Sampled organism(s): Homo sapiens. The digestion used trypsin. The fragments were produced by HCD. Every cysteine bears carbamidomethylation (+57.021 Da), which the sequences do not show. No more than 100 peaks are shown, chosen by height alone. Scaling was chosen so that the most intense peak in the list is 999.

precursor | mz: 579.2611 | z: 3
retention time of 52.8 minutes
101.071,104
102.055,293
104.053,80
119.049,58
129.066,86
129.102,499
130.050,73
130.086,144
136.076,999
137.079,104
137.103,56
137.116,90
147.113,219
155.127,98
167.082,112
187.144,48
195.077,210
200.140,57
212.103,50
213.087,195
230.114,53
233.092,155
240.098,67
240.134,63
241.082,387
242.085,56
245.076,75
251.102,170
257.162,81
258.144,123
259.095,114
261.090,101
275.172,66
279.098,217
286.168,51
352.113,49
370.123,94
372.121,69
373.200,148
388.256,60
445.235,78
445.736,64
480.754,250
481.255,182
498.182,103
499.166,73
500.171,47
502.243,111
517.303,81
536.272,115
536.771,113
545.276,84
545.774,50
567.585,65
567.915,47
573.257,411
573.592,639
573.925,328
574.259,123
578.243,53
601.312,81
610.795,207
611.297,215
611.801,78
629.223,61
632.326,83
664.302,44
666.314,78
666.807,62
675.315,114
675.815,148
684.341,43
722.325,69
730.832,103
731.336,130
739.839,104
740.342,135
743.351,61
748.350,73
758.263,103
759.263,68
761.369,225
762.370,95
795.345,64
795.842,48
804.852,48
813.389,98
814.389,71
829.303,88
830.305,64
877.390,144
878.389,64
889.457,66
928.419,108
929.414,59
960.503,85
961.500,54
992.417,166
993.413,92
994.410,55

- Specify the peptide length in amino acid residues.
  Its length is 14 residues.

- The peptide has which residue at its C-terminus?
  It is lysine (K).

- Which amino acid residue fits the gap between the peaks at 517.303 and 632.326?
  A gap of 115.023 fits aspartate (D), residue mass 115.027.

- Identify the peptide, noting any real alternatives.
  * QEEEMQ(deam)AKEDELQK, confident, 99%

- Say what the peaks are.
  a1 101.071 | immonium E 102.055 | immonium M 104.053 | y1-H2O 129.102 | y1-NH3 130.086 | y1 147.113 | int. AK 200.140 | a2 230.114 | b2-H2O 240.098 | b2-NH3 241.082 | b2-NH3 isotope 242.085 | int. ED 245.076 | y2-H2O 257.162 | y2-NH3 258.144 | int. EE 259.095 | int. EM 261.090 | y2 275.172 | b3-NH3 370.123 | y3 388.256 | y7²⁺ 445.235 | y7²⁺ isotope 445.736 | y8²⁺ 480.754 | y8²⁺ isotope 481.255 | b4-H2O 498.182 | b4-NH3 499.166 | b4-NH3 isotope 500.171 | y4 517.303 | y9-H2O²⁺ 536.272 | y9-H2O²⁺ isotope 536.771 | y9²⁺ 545.276 | y9²⁺ isotope 545.774 | parent-H2O³⁺ 573.257 | parent-NH3³⁺ 573.592 | parent-NH3³⁺ isotope 573.925 | parent-NH3³⁺ 2nd isotope 574.259 | y10²⁺ 610.795 | y10²⁺ isotope 611.297 | y10²⁺ 2nd isotope 611.801 | b5-H2O 629.223 | y5 632.326 | y11-H2O²⁺ 666.314 | y11-NH3²⁺ 666.807 | y11²⁺ 675.315 | y11²⁺ isotope 675.815 | y12-H2O²⁺ 730.832 | y12-H2O²⁺ isotope 731.336 | y12²⁺ 739.839 | y12²⁺ isotope 740.342 | y6-H2O 743.351 | b6-H2O 758.263 | b6-H2O isotope 759.263 | y6 761.369 | y6 isotope 762.370 | b7-H2O 829.303 | b7-H2O isotope 830.305 | y7 889.457 | y8 960.503 | y8 isotope 961.500

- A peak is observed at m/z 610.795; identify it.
  m/z 610.795 is labelled y10²⁺, which refers to the last 10 residues (MQAKEDELQK), charge 2+.

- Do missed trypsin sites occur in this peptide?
  Missed sites: 1, after K8.

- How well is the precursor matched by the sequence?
  With a calculated m/z of 579.2612, the error comes to -0.2 ppm.

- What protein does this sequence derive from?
  Myosin-11 (MYH11, P35749), residues 850 to 863.